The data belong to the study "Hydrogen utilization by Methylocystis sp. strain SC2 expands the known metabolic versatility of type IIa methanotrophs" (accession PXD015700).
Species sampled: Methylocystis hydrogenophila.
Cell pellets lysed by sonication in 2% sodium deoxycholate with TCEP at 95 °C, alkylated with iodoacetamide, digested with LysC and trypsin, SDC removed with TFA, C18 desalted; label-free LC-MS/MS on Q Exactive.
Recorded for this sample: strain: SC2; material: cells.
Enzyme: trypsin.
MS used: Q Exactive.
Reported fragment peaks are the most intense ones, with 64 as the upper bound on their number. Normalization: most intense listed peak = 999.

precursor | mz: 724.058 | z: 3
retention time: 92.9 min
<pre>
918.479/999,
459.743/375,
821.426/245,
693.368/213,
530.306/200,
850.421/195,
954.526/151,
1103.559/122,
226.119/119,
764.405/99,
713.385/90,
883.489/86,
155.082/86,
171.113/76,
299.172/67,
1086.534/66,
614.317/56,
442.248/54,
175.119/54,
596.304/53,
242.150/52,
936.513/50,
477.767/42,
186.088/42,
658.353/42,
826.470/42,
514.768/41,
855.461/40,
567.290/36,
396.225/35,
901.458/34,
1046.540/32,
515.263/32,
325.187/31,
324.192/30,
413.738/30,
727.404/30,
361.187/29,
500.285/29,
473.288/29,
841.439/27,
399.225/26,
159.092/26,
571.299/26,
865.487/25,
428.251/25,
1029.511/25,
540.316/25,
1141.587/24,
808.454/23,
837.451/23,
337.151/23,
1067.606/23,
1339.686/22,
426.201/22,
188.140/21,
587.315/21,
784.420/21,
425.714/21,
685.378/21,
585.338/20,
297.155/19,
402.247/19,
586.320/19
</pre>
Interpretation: none found
Precursor neutral mass: 2169.152 Da